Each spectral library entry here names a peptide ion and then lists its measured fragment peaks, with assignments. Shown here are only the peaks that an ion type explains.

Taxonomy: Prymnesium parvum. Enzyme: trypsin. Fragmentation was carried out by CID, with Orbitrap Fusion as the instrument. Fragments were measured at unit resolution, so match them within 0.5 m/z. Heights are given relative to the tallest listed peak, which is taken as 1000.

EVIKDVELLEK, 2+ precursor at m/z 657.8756
  201.1(40) (a(2))
  211.1(62) (b(2)-H2O)
  229.2(114) (b(2))
  258.1(59) (y(2)-H2O)
  276.2(52) (y(2))
  389.2(52) (y(3))
  484.3(60) (y(4)-H2O)
  502.3(113) (y(4))
  543.8(245) (y(9) 2+)
  631.2(71) (y(5))
  648.9(1000) (precursor-H2O 2+)
  730.4(79) (y(6))
  813.4(68) (b(7))
  845.5(315) (y(7))
  846.4(117) (y(7) M+1)
  926.4(61) (b(8))
  973.6(184) (y(8))
  974.8(44) (y(8) M+1)
  1039.6(54) (b(9))
  1086.6(68) (y(9))
  1150.7(44) (b(10)-H2O)
How sure: near certain, 99%

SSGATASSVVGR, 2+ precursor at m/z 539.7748
  175.1(199) (b(2) or y(1))
  232.1(151) (b(3) or y(2))
  275.2(118) (a(4))
  285.2(175) (b(4)-H2O)
  303.1(118) (b(4))
  331.3(99) (y(3))
  386.2(96) (b(5)-H2O)
  430.2(121) (y(4))
  475.2(140) (b(6))
  517.2(151) (y(5))
  530.7(1000) (precursor-H2O 2+)
  604.4(330) (y(6))
  675.3(267) (y(7))
  776.4(230) (y(8))
  777.4(105) (y(8) M+1)
  904.4(138) (y(10) or b(11))
How sure: near certain, 99%

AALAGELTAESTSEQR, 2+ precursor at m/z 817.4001
  432.3(467) (y(3))
  519.2(419) (y(4))
  561.3(443) (y(10) 2+)
  620.4(581) (y(5))
  626.5(337) (b(7))
  654.4(338) (y(12) 2+)
  707.4(720) (y(6))
  709.4(552) (b(8)-H2O)
  727.5(423) (b(8))
  746.4(300) (y(14) 2+)
  798.6(449) (b(9))
  807.9(960) (precursor-H2O 2+)
  836.3(857) (y(7))
  907.5(632) (y(8))
  927.5(638) (b(10))
  1008.5(1000) (y(9))
  1014.6(443) (b(11))
  1097.6(379) (b(12)-H2O)
  1115.6(294) (b(12))
  1121.6(261) (y(10))
  1250.7(230) (y(11))
How sure: near certain, 99%

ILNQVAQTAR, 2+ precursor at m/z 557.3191
  175.2(89) (y(1))
  199.2(174) (a(2))
  227.1(263) (b(2))
  246.2(127) (y(2))
  341.2(164) (b(3))
  347.2(392) (y(3))
  444.3(178) (y(8) 2+)
  469.3(169) (b(4))
  475.2(351) (y(4))
  546.4(1000) (y(5))
  548.8(392) (precursor-H2O 2+)
  549.3(714) (precursor-NH3 2+)
  551.3(88) (b(5)-NH3)
  568.3(233) (b(5))
  639.3(69) (b(6))
  645.4(259) (y(6))
  767.5(84) (b(7))
  773.4(82) (y(7))
  869.6(73) (y(8)-H2O)
  887.5(265) (y(8))
How sure: near certain, 99%

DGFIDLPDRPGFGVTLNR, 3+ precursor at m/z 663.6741
  292.2(47) (a(3))
  320.0(477) (b(3))
  405.3(129) (a(4) or y(11)-H2O 3+)
  433.2(403) (b(4))
  434.2(42) (b(4) M+1)
  503.3(133) (y(4))
  530.3(180) (b(5)-H2O)
  548.3(266) (b(5))
  549.2(61) (b(5) M+1)
  558.8(305) (y(10) 2+)
  616.5(97) (y(11) 2+)
  642.4(57) (y(6)-NH3)
  694.4(43) (b(13) 2+)
  721.4(300) (y(13) 2+)
  743.8(57) (b(14) 2+)
  778.9(1000) (y(14) 2+)
  806.5(47) (y(7))
  835.5(688) (y(15) 2+)
  960.6(214) (y(9))
  961.6(43) (y(9) M+1)
How sure: near certain, 99%